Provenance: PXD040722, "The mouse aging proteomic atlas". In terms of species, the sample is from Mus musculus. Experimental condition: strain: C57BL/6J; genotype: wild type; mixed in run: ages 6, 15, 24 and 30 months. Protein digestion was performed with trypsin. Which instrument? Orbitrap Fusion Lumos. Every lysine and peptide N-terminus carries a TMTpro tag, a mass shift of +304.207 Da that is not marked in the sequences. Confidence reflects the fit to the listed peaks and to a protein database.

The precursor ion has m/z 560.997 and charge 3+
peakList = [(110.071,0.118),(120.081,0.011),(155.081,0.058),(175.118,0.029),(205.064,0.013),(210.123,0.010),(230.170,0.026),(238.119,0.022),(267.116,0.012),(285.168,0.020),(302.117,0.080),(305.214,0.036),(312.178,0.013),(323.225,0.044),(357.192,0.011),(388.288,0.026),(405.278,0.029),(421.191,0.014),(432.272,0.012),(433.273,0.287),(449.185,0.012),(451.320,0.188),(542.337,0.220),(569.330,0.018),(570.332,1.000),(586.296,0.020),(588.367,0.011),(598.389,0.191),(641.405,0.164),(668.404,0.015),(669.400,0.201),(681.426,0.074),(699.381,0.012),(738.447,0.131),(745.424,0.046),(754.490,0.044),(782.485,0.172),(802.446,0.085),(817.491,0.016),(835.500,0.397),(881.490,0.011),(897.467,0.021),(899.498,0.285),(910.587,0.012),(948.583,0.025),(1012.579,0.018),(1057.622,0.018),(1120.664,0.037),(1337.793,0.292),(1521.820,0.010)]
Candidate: QHVIPGM[Oxidation]FK - 0.99
Modified residues: oxidation on M7 | Share of listed intensity explained: 84% | Neutral mass: 1679.969 Da
Assignments:
  110.071 imm H
  120.081 imm F
  155.081 internal PG
  205.064 internal GM[Oxidation]
  302.117 internal PGM[Oxidation]
  305.214 whole tag
  405.278 a(1)
  433.273 b(1)
  449.185 internal PGM[Oxidation]F
  451.320 y(1)
  542.337 a(2)
  570.332 b(2)
  598.389 y(2)
  641.405 a(3)
  669.400 b(3)
  681.426 y(3)-CH4SO
  738.447 y(4)-CH4SO
  745.424 y(3)
  754.490 a(4)
  782.485 b(4)
  802.446 y(4)
  835.500 y(5)-CH4SO
  899.498 y(5)
  948.583 y(6)-CH4SO
  1012.579 y(6)